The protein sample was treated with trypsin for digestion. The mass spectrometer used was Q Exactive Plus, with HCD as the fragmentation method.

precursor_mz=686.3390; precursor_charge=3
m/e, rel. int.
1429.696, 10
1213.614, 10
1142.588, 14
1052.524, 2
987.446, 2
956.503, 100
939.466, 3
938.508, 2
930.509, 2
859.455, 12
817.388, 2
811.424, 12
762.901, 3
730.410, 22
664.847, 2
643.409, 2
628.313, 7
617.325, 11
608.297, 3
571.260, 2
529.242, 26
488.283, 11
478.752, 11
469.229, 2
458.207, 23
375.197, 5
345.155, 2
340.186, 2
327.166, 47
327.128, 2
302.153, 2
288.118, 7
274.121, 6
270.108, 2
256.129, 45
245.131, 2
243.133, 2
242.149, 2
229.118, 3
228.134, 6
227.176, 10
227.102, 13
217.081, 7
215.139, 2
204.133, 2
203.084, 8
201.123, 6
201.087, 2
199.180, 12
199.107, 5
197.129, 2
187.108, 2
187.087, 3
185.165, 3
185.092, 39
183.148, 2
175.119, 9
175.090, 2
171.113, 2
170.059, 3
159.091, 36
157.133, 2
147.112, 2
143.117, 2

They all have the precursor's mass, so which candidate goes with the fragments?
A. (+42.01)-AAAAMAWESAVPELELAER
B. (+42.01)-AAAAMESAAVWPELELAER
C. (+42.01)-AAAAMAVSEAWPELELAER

Result: C, (+42.01)-AAAAMAVSEAWPELELAER.

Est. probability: 99%
Identified fragments: 143.117 = int(AV-CO), 159.091 = Imm-W, 171.113 = int(AV), 175.090 = int(AM-CO), 175.119 = y1, 185.092 = b2, 187.108 = int(VS), 199.107 = int(PE-CO), 201.087 = int(EA), 203.084 = int(AM), 215.139 = int(EL-CO), 217.081 = int(SE), 227.102 = int(PE), 228.134 = a3, 243.133 = int(EL), 256.129 = b3, 270.108 = int(SEA-H2O), 274.121 = int(AAM), 288.118 = int(SEA), 302.153 = int(MAV), 327.166 = b4, 340.186 = int(PEL), 375.197 = y3, 458.207 = b5, 469.229 = int(PELE), 478.752 = y8++, 488.283 = y4, 529.242 = b6, 617.325 = y5, 628.313 = b7, 730.410 = y6, 859.455 = y7, 956.503 = y8, 1142.588 = y9, 1213.614 = y10, 1429.696 = y12